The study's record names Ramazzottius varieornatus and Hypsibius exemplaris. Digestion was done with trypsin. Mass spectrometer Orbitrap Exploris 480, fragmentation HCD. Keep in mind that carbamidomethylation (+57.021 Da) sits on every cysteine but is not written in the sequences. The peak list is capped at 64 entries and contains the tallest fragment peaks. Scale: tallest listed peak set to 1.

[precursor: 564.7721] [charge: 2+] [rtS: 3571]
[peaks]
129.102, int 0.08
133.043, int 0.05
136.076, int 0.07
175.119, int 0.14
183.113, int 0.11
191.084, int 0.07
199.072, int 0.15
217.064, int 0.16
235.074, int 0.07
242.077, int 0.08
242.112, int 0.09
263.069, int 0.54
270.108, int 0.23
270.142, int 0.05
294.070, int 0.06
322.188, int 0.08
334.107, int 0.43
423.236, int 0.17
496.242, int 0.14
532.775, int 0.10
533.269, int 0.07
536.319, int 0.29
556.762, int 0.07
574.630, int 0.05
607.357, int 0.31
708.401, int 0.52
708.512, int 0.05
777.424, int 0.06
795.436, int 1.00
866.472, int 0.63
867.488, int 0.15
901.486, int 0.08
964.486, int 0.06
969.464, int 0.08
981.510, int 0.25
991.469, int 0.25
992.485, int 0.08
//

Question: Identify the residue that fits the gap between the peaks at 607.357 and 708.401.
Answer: Between the peaks lies a gap of 101.044, matching threonine (T), for which the residue mass is 101.048.

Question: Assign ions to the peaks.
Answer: 175.119 [y1 +R] | 322.188 [y2 +F] | 423.236 [y3 +T] | 536.319 [y4 +L] | 607.357 [y5 +A] | 708.401 [y6 +T] | 795.436 [y7 +S] | 866.472 [y8 +A] | 981.510 [y9 +D] | 263.069 [b2 +M(ox)D] | 334.107 [b3 +A] | 777.424 [y7-H2O] | 199.072 [b2-CH4SO] | 270.108 [b3-CH4SO] | 235.074 [a2] | 532.775 [parent-CH4SO^2]

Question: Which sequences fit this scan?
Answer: M(ox)DASTALTFR, probability 99%